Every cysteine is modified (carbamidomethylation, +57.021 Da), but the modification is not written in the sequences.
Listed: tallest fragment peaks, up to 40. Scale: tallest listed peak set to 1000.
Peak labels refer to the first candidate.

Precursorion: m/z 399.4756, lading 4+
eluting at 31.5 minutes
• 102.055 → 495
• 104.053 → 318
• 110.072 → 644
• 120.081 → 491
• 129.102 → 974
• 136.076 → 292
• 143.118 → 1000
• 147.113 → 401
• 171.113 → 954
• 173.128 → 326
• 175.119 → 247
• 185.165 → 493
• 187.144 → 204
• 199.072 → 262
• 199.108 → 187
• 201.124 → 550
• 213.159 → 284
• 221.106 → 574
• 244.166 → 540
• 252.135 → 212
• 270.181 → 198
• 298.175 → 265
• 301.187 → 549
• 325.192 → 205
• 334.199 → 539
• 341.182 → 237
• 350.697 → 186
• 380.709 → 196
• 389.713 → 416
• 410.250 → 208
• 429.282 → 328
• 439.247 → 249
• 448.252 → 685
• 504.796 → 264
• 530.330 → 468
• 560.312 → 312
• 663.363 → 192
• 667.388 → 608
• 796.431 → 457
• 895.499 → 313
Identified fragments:
ion	m/z
imm(E)	102.055
imm(H)	110.072
y1-H2O	129.102
a2	143.118
y1	147.113
b2	171.113
internal VT-CO	173.128
internal IV-CO	185.165
internal VT	201.124
internal IV	213.159
y2	244.166
b3	270.181
y3	301.187
y6-H2O(2+)	325.192
y6(2+)	334.199
y7-H2O(2+)	389.713
y4	429.282
y8-H2O(2+)	439.247
y8(2+)	448.252
y9(2+)	504.796
y5	530.330
y10-H2O(2+)	560.312
y12(2+)	663.363
y6	667.388
y7	796.431
y8	895.499
Top candidate: VAVTSEIVEHTKGPK (firm)
Formula: C70H119N19O23 | Calculated mass: 1593.8726 Da | Explained intensity: 76% | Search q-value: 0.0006 | Measured neutral mass: 1593.873 Da | Order not shown by the fragments: V1-A2, T4-E6

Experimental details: Digest: trypsin. Measured on Q Exactive (HCD).